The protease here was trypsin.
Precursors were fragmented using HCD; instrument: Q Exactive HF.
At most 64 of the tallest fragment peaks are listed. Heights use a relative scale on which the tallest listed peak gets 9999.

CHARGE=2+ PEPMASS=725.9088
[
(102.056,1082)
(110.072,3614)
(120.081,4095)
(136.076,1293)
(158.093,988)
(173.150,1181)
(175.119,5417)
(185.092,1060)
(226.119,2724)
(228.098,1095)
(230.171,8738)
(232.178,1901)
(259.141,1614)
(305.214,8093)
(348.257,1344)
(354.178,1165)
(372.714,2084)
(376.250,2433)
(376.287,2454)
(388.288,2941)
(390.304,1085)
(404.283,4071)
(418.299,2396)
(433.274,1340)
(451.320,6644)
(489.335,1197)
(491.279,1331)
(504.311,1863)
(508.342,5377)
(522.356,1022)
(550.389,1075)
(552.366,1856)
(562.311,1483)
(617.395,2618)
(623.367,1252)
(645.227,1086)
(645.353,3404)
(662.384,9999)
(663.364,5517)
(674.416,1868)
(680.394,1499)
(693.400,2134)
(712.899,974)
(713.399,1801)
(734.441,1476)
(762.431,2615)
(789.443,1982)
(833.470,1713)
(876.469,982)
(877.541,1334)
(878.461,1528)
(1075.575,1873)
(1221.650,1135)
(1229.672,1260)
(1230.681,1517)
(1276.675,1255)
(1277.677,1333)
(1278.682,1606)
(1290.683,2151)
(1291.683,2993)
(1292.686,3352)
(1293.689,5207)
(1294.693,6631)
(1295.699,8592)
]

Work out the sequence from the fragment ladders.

Precursor m/z = 725.9088, charge = 2+, neutral mass = 1449.803 Da.

Stepping through the y ions from the C-terminus, beginning from water plus a proton (19.018):
y1 175.119: +156.101 = R
y? 662.384: +487.265 = a gap that this step does not resolve
y? 1075.575: +413.191 = a gap that this step does not resolve
From the last y ion to the intact peptide (MH+): 375.24 = A with the terminal +304.21

b series, reading in from the N-terminus, initial value a proton (1.007):
b1 376.250: +375.243 = A with the terminal +304.21
b2 433.274: +57.024 = G
b3 504.311: +71.037 = A
b4 617.395: +113.084 = L/I
b5 674.416: +57.021 = G
b6 789.443: +115.027 = D
b7 876.469: +87.026 = S

Between the cleavages of b 876.469 and y 175.119, by the precursor mass: 400.23 = a gap that this step does not resolve

The steps fix (+304.21)-AGALGDS<400.23>R, where a mass stands for residues that they leave open. L = Leu or Ile.

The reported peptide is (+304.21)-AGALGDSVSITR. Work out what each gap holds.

400.23: VSIT, 400.232 by calculation
Total: 1449.811 Da calculated, 1449.803 Da from the precursor.

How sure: 90%
What each peak is:
158.093,y1-17
175.119,y1
259.141,y2-17
305.214,intact tag
348.257,a1
376.250,b1
433.274,b2
504.311,b3
617.395,b4
645.353,y6-17
662.384,y6
674.416,b5
789.443,b6
876.469,b7
1075.575,y11